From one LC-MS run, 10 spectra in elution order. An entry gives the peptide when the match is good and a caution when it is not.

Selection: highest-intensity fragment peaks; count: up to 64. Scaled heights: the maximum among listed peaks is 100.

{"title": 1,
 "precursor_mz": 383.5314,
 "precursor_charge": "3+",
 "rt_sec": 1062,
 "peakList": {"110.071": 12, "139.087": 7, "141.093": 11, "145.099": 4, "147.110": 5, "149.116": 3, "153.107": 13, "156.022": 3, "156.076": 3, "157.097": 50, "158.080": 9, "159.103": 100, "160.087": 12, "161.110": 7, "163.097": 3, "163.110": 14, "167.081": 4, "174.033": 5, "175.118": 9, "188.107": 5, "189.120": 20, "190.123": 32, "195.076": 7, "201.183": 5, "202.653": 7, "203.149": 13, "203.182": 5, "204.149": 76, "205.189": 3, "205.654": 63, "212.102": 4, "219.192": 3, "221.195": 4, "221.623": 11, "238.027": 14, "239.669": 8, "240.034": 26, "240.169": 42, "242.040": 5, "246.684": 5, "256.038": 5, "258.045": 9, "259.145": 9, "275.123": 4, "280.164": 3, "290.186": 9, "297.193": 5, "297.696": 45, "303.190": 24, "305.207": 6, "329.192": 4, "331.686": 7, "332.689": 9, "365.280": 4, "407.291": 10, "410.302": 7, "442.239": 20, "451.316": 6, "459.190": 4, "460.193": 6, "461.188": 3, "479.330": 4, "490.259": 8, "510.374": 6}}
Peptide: not identified

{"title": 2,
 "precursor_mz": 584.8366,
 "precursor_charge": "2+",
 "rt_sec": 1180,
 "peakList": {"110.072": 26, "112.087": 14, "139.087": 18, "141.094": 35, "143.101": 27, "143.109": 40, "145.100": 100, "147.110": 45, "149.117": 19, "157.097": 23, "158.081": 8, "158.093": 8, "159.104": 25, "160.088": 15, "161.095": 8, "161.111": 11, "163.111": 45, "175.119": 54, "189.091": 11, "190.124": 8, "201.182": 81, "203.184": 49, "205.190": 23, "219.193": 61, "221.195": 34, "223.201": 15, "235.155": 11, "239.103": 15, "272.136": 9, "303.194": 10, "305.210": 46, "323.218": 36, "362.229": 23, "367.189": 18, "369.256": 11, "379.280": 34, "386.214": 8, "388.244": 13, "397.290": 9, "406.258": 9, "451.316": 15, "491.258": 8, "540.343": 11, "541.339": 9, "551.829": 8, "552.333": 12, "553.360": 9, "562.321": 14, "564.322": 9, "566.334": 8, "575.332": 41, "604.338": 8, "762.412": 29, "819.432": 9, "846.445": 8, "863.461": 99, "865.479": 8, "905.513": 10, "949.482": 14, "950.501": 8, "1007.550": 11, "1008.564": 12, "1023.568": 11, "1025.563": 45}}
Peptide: [iTRAQ8plex]-TGTLTTNR with an M+1 precursor (possible)
Ion assignments: 175.119 -> y1+, 491.258 -> y4+, 604.338 -> y5+, 762.412 -> y7+, 406.258 -> b1+, 564.322 -> b3+, 158.093 -> y1-NH3+, 272.136 -> y2-NH3+, 575.332 -> prec-H2O++, 112.087 -> imm. R-NH3, 305.210 -> cleaved tag

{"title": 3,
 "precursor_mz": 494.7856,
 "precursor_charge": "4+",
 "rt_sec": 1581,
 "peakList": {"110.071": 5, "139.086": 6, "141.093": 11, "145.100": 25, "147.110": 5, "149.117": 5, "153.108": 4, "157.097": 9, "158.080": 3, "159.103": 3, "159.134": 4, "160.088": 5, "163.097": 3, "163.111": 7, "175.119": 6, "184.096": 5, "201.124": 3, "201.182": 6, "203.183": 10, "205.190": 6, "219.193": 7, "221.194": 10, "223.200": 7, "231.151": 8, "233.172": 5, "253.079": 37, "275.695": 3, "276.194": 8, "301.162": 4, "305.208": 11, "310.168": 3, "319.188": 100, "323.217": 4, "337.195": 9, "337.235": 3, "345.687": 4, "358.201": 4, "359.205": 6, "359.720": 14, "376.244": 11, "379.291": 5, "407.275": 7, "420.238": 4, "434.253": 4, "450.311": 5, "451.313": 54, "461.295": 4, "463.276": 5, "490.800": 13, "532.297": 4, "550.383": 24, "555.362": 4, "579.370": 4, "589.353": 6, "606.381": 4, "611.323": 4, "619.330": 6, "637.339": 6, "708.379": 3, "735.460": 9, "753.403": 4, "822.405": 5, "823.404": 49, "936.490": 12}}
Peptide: [iTRAQ8plex]-DQK[iTRAQ8plex]LEAAGEIHR with an M+1 precursor (unlikely)
Ion assignments: 175.119 -> y1+, 611.323 -> y5+, 753.403 -> y7+, 420.238 -> b1+, 490.800 -> b3++, 110.071 -> imm. H

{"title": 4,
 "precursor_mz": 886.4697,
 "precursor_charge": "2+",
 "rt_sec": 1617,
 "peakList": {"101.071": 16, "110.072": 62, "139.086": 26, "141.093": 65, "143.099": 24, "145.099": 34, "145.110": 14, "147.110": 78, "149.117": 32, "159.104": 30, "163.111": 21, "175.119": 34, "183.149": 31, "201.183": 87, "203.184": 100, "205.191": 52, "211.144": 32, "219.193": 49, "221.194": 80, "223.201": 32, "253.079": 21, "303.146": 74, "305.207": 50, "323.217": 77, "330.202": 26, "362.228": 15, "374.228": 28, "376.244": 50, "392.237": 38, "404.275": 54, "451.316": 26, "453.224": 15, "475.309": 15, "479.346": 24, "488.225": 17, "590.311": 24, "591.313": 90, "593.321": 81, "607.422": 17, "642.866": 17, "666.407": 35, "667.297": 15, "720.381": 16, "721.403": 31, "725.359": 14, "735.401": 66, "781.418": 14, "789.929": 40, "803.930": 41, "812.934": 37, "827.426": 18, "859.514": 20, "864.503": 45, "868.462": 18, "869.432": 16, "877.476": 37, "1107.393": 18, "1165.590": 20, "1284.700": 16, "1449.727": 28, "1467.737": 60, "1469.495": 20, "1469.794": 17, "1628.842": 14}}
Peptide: IAQAWLDDHDRK[iTRAQ8plex] (possible)
Ion assignments: 451.316 -> y1+, 607.422 -> y2+, 859.514 -> y4+, 593.321 -> y7-NH3++, 877.476 -> prec-H2O++, 101.071 -> imm. Q, 110.072 -> imm. H

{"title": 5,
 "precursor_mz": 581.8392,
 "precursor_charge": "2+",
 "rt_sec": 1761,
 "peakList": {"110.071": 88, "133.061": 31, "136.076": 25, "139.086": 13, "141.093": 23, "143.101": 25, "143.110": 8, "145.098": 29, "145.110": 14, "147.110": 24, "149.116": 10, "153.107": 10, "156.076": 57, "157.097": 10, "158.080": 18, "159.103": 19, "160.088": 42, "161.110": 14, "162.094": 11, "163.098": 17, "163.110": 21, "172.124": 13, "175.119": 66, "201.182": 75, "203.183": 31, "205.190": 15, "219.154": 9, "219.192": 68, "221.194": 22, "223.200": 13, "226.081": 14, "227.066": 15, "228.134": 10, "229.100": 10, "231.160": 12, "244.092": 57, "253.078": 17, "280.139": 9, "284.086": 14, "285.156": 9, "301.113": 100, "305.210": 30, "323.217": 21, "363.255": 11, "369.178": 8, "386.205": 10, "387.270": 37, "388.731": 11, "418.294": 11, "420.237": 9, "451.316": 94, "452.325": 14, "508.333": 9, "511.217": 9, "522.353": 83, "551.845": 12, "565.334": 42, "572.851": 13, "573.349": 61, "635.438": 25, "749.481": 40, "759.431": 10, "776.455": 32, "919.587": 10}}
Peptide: DQGLNLAK[iTRAQ8plex] (confident)
Mods: an iTRAQ 8-plex tag on K8
Error: -1.9 ppm
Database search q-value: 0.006
Order not fixed by the main ion series: D1-Q2
Ion assignments: 451.316 -> y1+, 522.353 -> y2+, 635.438 -> y3+, 749.481 -> y4+, 919.587 -> y6+, 244.092 -> b2+, 301.113 -> b3+, 226.081 -> b2-H2O+, 227.066 -> b2-NH3+, 284.086 -> b3-NH3+, 511.217 -> b5-NH3+, 285.156 -> int GLN, 305.210 -> cleaved tag

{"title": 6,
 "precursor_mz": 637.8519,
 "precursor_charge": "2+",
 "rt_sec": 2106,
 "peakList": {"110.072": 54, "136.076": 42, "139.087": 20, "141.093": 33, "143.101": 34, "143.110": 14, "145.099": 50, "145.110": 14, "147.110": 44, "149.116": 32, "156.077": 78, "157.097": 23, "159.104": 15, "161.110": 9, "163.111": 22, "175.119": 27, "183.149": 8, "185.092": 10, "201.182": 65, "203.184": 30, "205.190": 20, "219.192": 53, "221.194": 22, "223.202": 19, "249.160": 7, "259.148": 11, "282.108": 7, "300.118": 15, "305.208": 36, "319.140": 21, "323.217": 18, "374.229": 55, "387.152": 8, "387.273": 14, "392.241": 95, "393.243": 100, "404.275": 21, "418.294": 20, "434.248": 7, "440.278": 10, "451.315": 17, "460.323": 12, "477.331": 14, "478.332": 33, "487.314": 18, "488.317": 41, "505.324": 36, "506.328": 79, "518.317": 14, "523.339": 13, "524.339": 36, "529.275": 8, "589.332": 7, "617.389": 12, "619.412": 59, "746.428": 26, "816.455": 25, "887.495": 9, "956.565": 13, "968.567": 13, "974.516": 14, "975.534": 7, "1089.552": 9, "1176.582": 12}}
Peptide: [iTRAQ8plex]-VNVEPLYH (likely)
Ion assignments: 156.077 -> y1+, 319.140 -> y2+, 529.275 -> y4+, 404.275 -> b1+, 518.317 -> b2+, 617.389 -> b3+, 746.428 -> b4+, 956.565 -> b6+, 110.072 -> imm. H, 136.076 -> imm. Y, 305.208 -> cleaved tag

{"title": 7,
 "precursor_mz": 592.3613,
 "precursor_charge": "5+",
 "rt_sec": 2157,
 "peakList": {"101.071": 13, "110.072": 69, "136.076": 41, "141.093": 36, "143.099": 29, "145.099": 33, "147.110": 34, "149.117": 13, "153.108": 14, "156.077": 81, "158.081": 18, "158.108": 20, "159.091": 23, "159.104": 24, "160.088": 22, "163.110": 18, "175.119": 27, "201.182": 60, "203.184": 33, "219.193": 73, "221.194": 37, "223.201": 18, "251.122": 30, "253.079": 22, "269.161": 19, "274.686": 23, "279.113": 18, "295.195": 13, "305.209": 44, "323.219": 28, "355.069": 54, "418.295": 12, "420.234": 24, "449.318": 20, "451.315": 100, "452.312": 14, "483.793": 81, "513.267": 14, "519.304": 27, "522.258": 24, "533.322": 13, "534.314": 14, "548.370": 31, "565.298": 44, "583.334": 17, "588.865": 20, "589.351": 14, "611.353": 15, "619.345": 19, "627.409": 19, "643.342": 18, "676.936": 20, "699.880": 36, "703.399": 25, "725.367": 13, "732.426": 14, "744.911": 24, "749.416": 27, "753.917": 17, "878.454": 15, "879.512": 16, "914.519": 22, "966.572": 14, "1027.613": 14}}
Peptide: no reliable match

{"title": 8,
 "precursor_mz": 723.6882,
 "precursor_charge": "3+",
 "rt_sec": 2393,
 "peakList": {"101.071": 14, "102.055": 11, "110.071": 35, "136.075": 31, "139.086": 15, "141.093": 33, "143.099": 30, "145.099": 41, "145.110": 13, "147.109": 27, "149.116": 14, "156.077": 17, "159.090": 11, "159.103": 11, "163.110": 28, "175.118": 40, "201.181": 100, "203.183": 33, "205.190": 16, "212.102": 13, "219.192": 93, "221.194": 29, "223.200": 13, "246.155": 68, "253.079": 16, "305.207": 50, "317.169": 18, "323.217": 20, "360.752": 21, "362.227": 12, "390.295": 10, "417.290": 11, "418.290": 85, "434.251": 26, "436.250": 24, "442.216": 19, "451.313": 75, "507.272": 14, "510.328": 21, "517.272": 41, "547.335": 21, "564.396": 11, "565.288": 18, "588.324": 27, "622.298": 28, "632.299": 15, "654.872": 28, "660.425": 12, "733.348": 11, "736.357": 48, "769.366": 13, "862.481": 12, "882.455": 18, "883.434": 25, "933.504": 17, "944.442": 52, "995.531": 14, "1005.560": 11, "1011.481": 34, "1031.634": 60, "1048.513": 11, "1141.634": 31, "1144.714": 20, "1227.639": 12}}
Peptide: [iTRAQ8plex]-MEGNFQLTPNTN[Deamidated]GVDAR (confident)
Mods: an iTRAQ 8-plex tag on the N-terminus and deamidation on N12
Error: -2.2 ppm
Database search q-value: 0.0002
Source protein: Beta-1,3-glucan-binding protein (C7M84_011251, A0A423T231)
Order not fixed by the main ion series: G3-N4, L7-T8, P9-N10, G13-D15
Ion assignments: 175.118 -> y1+, 246.155 -> y2+, 517.272 -> y5+, 632.299 -> y6+, 733.348 -> y7+, 944.442 -> y9+, 436.250 -> b1+, 565.288 -> b2+, 736.357 -> b4+, 883.434 -> b5+, 1011.481 -> b6+, 101.071 -> imm. Q, 102.055 -> imm. E

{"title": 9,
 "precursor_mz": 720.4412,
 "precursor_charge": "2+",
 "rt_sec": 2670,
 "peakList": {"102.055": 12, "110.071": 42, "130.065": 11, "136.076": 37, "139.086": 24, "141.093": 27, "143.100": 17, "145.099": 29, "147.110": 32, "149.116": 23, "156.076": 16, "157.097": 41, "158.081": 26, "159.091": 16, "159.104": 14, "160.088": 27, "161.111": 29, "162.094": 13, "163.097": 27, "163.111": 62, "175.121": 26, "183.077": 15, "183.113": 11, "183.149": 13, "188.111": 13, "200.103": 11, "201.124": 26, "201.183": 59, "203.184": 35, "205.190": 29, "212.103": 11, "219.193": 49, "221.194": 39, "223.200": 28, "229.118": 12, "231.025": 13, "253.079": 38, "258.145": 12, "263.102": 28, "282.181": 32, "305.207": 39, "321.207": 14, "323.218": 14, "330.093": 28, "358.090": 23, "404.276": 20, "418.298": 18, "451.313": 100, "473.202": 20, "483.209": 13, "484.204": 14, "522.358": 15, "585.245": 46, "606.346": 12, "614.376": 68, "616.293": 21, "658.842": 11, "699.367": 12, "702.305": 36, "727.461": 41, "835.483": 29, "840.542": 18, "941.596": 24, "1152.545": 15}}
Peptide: LSVAQTLLYK[iTRAQ8plex] (confident)
Mods: an iTRAQ 8-plex tag on K10
Error: -1.6 ppm
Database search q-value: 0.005
Source protein: Putative xanthine dehydrogenase-like (C7M84_017828, A0A3R7LTW6)
Order not fixed by the main ion series: L1-S2, V3-Q5
Ion assignments: 451.313 -> y1+, 614.376 -> y2+, 727.461 -> y3+, 840.542 -> y4+, 941.596 -> y5+, 201.124 -> b2+, 183.113 -> b2-H2O+, 282.181 -> b3-H2O+, 258.145 -> int SVA, 136.076 -> imm. Y

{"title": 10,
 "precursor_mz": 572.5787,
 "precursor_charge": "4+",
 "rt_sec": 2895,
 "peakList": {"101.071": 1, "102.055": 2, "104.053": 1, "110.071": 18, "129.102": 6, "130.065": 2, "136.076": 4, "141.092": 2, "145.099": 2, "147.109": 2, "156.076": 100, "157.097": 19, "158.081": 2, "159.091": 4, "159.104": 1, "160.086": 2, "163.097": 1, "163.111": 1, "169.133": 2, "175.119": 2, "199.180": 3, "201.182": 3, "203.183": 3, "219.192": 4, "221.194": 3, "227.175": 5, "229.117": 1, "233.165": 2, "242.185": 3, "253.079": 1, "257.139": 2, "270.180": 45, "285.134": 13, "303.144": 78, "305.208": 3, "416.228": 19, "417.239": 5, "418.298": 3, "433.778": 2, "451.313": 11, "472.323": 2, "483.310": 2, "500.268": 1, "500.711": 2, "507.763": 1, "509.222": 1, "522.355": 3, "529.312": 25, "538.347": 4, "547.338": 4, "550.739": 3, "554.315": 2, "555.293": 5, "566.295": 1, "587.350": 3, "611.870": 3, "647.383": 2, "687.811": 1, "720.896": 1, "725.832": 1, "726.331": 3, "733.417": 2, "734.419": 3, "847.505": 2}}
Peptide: [iTRAQ8plex]-K[iTRAQ8plex]EVQEAM[Oxidation]FIDLALR (probable)
Mods: an iTRAQ 8-plex tag on the N-terminus, an iTRAQ 8-plex tag on K1 and oxidation on M7
Error: -0.4 ppm
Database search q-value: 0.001
Order not fixed by the main ion series: K1-E2, F8-I9, L11-L13
Ion assignments: 175.119 -> y1+, 472.323 -> y4+, 587.350 -> y5+, 847.505 -> y7+, 433.778 -> b2++, 483.310 -> b3++, 547.338 -> b4++, 611.870 -> b5++, 647.383 -> b6++, 720.896 -> b7++, 538.347 -> b4-H2O++, 101.071 -> imm. Q, 102.055 -> imm. E, 104.053 -> imm. M

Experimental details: Organism of origin: Penaeus vannamei. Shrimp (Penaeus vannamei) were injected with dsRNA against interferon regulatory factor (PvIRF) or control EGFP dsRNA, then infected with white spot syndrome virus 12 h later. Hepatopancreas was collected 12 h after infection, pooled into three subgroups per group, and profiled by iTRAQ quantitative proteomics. Sample conditions: material: hepatopancreas; treatment: white spot syndrome virus infection; time: 12 h post infection. Protease: trypsin. MS instrument: Q Exactive HF.